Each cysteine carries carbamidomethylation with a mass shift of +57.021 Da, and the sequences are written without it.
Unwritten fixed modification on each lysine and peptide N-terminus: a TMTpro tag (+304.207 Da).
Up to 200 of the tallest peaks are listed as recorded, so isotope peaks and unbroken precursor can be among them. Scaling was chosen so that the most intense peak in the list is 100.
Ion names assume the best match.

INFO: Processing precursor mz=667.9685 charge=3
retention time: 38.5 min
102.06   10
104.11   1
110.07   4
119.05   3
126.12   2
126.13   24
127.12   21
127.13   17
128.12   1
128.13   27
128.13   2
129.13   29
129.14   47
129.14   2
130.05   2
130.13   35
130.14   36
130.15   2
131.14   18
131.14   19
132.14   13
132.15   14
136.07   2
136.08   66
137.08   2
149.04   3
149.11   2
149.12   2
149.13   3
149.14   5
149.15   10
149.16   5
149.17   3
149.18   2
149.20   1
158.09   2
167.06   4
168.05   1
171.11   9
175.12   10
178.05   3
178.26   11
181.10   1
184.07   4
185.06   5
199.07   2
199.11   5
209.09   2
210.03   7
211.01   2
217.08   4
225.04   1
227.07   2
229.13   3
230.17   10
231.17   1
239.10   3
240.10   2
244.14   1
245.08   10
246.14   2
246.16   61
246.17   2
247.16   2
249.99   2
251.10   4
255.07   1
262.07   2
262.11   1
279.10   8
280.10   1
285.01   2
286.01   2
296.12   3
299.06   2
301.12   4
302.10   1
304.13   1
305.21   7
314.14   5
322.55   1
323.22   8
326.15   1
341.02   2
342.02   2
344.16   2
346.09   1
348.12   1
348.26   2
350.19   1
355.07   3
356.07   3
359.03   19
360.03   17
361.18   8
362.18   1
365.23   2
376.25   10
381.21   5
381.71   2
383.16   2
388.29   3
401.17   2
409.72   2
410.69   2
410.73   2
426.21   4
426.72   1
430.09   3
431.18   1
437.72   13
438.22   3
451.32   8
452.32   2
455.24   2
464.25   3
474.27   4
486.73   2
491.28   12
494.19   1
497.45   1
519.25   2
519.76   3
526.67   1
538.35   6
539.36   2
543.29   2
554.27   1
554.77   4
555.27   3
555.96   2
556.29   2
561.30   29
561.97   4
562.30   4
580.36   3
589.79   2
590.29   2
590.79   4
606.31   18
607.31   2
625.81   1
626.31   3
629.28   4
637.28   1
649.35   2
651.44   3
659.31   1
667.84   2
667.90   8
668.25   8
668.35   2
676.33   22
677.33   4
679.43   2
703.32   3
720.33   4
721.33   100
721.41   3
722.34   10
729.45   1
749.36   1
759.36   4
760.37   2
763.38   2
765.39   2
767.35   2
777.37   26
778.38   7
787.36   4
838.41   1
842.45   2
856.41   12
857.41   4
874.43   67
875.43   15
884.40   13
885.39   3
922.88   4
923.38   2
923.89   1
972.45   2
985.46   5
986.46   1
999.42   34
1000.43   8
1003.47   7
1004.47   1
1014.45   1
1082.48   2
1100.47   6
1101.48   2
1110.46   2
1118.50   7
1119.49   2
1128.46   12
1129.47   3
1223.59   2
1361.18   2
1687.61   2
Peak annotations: 721.33 (b4), 874.43 (y8), 136.08 (Y immonium), 246.16 (y2), 129.14 (tag reporter), 130.14 (tag reporter), 130.13 (tag reporter), 999.42 (b6), 129.13 (tag reporter), 561.30 (y5), 128.13 (tag reporter), 777.37 (y7), 126.13 (tag reporter), 676.33 (y6), 127.12 (tag reporter), 131.14 (tag reporter), 606.31 (b3), 131.14 (tag reporter), 127.13 (tag reporter), 875.43 (y8 isotope), 132.15 (tag reporter), 437.72 (y8++), 132.14 (tag reporter), 884.40 (b5), 856.41 (y8-H2O), 1128.46 (b7), 491.28 (b2), 722.34 (b4 isotope), 175.12 (y1), 245.08 (internal DE), 376.25 (b1), 102.06 (E immonium), 171.11 (internal PT-CO), 279.10 (internal DY), 1000.43 (b6 isotope), 361.18 (y3), 1118.50 (y10), 305.21 (intact tag), 778.38 (y7 isotope), 1003.47 (y9), 1100.47 (a7), 985.46 (y9-H2O), 199.11 (internal PT), 314.14 (internal PTD), 629.28 (internal PTDSLD), 857.41 (y8-H2O isotope), 759.36 (y7-H2O), 251.10 (internal DY-CO), 217.08 (internal TD), 474.27 (y4), 677.33 (y6 isotope), 562.30 (y5 isotope), 703.32 (b4-H2O), 1129.47 (b7 isotope), 229.13 (y2-NH3), 296.12 (internal PTD-H2O), 438.22 (y8++ isotope), 158.09 (y1-NH3), 344.16 (y3-NH3), 348.26 (a1), 247.16 (y2 isotope), 543.29 (y5-H2O), 1110.46 (b7-H2O), 1101.48 (a7 isotope), 128.13 (tag reporter), 129.14 (tag reporter), 401.17 (internal PTDS), 199.07 (internal TD-H2O), 227.07 (internal DE-H2O), 137.08 (Y immonium isotope), 607.31 (b3 isotope), 130.15 (tag reporter), 1119.49 (y10 isotope), 126.12 (tag reporter), 760.37 (y7-H2O isotope), 181.10 (y3++), 1004.47 (y9 isotope), 986.46 (y9-H2O isotope), 431.18 (internal DSLD), 128.12 (tag reporter), 659.31 (y6-NH3), 346.09 (internal DDD), 362.18 (y3 isotope), 280.10 (internal DY isotope)
Ranked matches:
  ADDDYDEPTDSLDAR (prob. 99%)
Molecular formula: C76[13C]7H125N19[15N]2O36; Monoisotopic mass: 2000.8772 Da; Precursor mass error: +3.2 ppm; Share of listed intensity explained: 75%; Protein match: Fibrinogen beta chain (Fgb, Q8K0E8); Position in protein: 20-34; Species: Mus musculus; Observed mass: 2000.884 Da

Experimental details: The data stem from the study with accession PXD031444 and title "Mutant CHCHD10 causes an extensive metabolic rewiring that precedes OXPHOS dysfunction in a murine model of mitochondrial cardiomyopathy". Sampled organism(s): Mus musculus. Conditions of this sample: material: heart. The protease here was trypsin. Mass spectrometer Orbitrap Fusion Lumos, fragmentation HCD.